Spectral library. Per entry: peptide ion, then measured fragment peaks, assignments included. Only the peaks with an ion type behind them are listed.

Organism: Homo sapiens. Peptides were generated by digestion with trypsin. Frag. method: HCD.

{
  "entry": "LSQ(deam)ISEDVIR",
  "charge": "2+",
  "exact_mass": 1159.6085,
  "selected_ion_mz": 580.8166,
  "ms2": [[173.130,429,"a2+"],[175.121,170,"y1+"],[183.115,179,"b2-H2O+"],[189.089,43,"int. SQ(deam)-CO"],[199.074,91,"int. SQ(deam)-H2O"],[201.126,226,"b2+"],[215.142,103,"int. Q(deam)I-CO"],[217.085,121,"int. SQ(deam)"],[243.137,25,"int. Q(deam)I"],[271.178,24,"y2-NH3+"],[288.206,90,"y2+"],[312.158,461,"b3-H2O+"],[330.170,237,"b3+"],[332.111,33,"int. SED"],[387.276,166,"y3+"],[431.183,29,"int. SEDV"],[502.303,210,"y4+"],[613.333,23,"y5-H2O+"],[631.347,204,"y5+"],[718.381,1000,"y6+"],[831.466,622,"y7+"],[960.504,456,"y8+"],[1029.532,34,"y9-H2O+"],[1047.550,333,"y9+"]]
}
Probability correct: 0.99